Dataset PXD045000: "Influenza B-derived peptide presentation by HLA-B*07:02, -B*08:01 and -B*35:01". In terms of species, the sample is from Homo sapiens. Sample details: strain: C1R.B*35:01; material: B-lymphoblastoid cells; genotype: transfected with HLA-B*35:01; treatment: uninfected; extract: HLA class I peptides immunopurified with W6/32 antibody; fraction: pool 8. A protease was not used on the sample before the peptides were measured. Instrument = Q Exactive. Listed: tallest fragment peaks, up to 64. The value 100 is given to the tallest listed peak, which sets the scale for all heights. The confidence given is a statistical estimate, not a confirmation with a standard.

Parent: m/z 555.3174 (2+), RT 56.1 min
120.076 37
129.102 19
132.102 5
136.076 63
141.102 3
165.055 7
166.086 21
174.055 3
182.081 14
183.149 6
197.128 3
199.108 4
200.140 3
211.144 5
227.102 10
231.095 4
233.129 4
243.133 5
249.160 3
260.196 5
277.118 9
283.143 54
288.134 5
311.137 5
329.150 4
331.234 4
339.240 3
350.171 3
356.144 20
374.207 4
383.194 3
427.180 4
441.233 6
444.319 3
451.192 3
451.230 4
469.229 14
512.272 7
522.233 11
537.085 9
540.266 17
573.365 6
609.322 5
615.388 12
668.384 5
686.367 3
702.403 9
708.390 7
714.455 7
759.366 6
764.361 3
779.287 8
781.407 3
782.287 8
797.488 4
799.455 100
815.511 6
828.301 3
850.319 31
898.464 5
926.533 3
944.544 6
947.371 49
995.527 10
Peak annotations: y1+ (166.09) | b3+ (339.24) | b5+ (615.39) | b6+ (714.46) | b7+ (815.51) | b8+ (944.54) | y2-H2O+ (277.12) | b7-H2O+ (797.49) | b8-H2O+ (926.53) | imm. Y (136.08)
Call: KPIYIVTEF
Certainty: 75%
Could also be: KPLYIVTEF (confidence 20%)
These differ only by I and L, which have the same mass.
Probable second peptide in the scan: YFPEEIAKL (2+), giving y1+ (132.10) | y2+ (260.20) | b2+ (311.14) | y3+ (331.23) | y4+ (444.32) | y5+ (573.37) | y6+ (702.40) | y7+ (799.46)